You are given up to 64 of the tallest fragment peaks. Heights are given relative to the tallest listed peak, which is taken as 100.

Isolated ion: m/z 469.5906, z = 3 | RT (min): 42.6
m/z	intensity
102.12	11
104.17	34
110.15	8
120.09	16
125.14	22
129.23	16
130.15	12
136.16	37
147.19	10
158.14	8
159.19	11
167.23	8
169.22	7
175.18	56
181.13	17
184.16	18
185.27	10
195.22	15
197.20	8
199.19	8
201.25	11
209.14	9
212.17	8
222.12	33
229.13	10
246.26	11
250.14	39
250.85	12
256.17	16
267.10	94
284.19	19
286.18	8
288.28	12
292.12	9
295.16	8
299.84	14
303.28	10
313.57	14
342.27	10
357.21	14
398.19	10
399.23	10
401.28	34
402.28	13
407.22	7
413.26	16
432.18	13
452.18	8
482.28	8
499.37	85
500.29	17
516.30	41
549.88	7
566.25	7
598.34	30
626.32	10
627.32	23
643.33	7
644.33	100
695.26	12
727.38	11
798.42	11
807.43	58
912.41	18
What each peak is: 175.18 y1, 303.28 y2, 499.37 y4, 250.14 y4²⁺, 299.84 y5²⁺, 727.38 y6, 798.42 y7, 267.10 y7³⁺, 912.41 y8, 549.88 y9²⁺, 212.17 b2, 158.14 y1-NH3, 286.18 y2-NH3, 482.28 y4-NH3, 292.12 b3-NH3, 184.16 a2, 598.34 y5 or y10²⁺, 159.19 imm(W), 500.29 y4+i
Best match: NPPWNAEVPVKR (confident)
Molecular formula: C64H99N19O17
Matched intensity: 37%
Backbone bonds with an ion: 9 of 11
Precursor neutral mass: 1405.750 Da

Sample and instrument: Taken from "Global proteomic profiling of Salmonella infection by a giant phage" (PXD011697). The sample under study is from Salmonella phage SPN3US. Recorded for this sample: material: cells; medium: M9CA medium with glucose. For digestion, trypsin was used. MS/MS acquired on Orbitrap Fusion Lumos. Fragment masses are of low resolution, good to about 0.5 m/z.